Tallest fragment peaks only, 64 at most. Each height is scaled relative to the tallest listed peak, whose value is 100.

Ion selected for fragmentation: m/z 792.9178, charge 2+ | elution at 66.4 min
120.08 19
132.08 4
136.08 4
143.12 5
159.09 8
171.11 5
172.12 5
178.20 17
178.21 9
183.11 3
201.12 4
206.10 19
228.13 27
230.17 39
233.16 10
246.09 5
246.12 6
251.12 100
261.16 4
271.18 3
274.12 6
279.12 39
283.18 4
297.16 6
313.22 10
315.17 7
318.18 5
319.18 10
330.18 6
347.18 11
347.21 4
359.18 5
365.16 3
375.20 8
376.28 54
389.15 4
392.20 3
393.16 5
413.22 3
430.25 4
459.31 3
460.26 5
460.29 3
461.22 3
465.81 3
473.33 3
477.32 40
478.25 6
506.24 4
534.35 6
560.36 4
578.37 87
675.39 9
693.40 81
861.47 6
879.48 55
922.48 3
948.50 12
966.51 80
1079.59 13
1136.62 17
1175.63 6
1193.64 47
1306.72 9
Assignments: 120.08 is immonium F; 143.12 is int(IG-CO); 159.09 is immonium W; 171.11 is int(IG); 183.11 is int(LS-H2O); 201.12 is int(LS); 228.13 is int(IGG); 230.17 is whole tag; 233.16 is int(FI-CO); 246.12 is int(SW-CO); 251.12 is a2; 261.16 is int(FI); 274.12 is int(SW); 279.12 is b2; 315.17 is int(GGLS); 318.18 is int(FIG); 375.20 is int(FIGG); 376.28 is y1; 389.15 is int(SWD); 392.20 is b3; 459.31 is y2-H2O; 460.29 is y2-NH3; 477.32 is y2; 478.25 is a5; 506.24 is b5; 560.36 is y3-H2O; 578.37 is y3; 675.39 is y4-H2O; 693.40 is y4; 861.47 is y5-H2O; 879.48 is y5; 948.50 is y6-H2O; 966.51 is y6; 1079.59 is y7; 1136.62 is y8; 1175.63 is y9-H2O; 1193.64 is y9; 1306.72 is y10
Proposed peptide: MFIGGLSWDTTK(tmt), firm, 99%
Elemental formula: C70[13C]4H114N15[15N]O20S | Theoretical neutral mass: 1583.8221 Da | Bond coverage: 10 of 11 | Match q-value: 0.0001 | From protein: Heterogeneous nuclear ribonucleoprotein D0 (Hnrnpd, Q60668) | Protein's organism: Mus musculus | Order not fixed by the main ion series: M1-F2

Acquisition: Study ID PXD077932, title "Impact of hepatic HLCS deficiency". The sample comes from Mus musculus. The sample: run type: fraction series; material: liver; genotype: Hlcs floxed; time: 24 h fasted; tmt mix: eGFP-injected control and iCre-injected Hlcs liver knockout; fraction: 9. The proteins had been digested by trypsin. The fragmentation method was HCD, and the measurements were made on Orbitrap Fusion Lumos.